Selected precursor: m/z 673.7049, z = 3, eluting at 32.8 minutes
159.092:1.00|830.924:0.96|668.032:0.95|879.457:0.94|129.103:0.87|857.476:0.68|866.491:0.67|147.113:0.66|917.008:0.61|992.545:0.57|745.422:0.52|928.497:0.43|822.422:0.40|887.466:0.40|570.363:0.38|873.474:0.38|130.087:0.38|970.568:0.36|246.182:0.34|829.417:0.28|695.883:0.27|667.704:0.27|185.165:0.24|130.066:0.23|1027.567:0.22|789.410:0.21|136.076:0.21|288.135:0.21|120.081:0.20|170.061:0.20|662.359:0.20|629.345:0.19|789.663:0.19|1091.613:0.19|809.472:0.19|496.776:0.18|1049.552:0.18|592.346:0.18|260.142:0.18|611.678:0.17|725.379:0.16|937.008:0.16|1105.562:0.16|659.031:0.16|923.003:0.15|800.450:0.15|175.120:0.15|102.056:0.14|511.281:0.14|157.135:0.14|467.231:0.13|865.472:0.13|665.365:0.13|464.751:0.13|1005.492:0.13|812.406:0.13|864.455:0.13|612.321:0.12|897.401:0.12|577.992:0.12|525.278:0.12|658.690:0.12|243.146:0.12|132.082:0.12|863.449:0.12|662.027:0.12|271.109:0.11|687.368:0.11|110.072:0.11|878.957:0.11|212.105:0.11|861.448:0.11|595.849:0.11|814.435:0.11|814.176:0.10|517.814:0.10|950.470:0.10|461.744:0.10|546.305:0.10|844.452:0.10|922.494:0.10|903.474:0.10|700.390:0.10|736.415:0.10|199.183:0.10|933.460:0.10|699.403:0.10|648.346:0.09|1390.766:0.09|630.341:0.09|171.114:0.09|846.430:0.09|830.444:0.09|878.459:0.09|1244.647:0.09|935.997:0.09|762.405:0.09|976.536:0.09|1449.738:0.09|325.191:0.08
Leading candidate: WTNKVAEVVLGTEPNIVK plus a sodium ion in place of a proton (+21.982 Da), site not determined (strong, 90%)
Peak assignments: {"102.056": "immonium E", "129.103": "y1-H2O", "130.087": "y1-NH3", "147.113": "y1", "159.092": "immonium W", "171.114": "internal VA", "212.105": "internal PN", "243.146": "internal NK", "246.182": "y2", "260.142": "a2", "288.135": "b2", "325.191": "internal PNI", "464.751": "b8++", "496.776": "y9++", "546.305": "y10++", "570.363": "y5", "577.992": "y16+++", "595.849": "y11++", "611.678": "y17+++", "612.321": "b5-NH3", "629.345": "b5", "667.704": "precursor-H2O+++", "668.032": "precursor-NH3+++", "687.368": "y13-NH3++", "695.883": "y13++", "700.390": "b6", "725.379": "b13++", "736.415": "y14-H2O++", "745.422": "y14++", "800.450": "y15-H2O++", "809.472": "y15++", "812.406": "b7-NH3", "822.422": "y7", "829.417": "b7", "830.924": "b15++", "857.476": "y16-H2O++", "861.448": "y8-H2O", "866.491": "y16++", "878.459": "b16-H2O++", "878.957": "b16-NH3++", "879.457": "y8", "887.466": "b16++", "917.008": "y17++", "928.497": "b8", "937.008": "b17++", "992.545": "y9", "1027.567": "b9", "1091.613": "y10", "1390.766": "y13", "1449.738": "b13"}

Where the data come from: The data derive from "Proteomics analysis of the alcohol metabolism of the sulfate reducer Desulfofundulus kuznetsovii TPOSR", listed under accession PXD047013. Sample origin: Desulfofundulus sp. TPOSR. Recorded for this sample: strain: TPOSR (DSM 110707); genome: GCF_011393055.1; material: cells; treatment: lactate (20 mM) as electron donor; time: mid-exponential phase. Digest: trypsin. MS/MS on Orbitrap Exploris 480, fragmentation by HCD.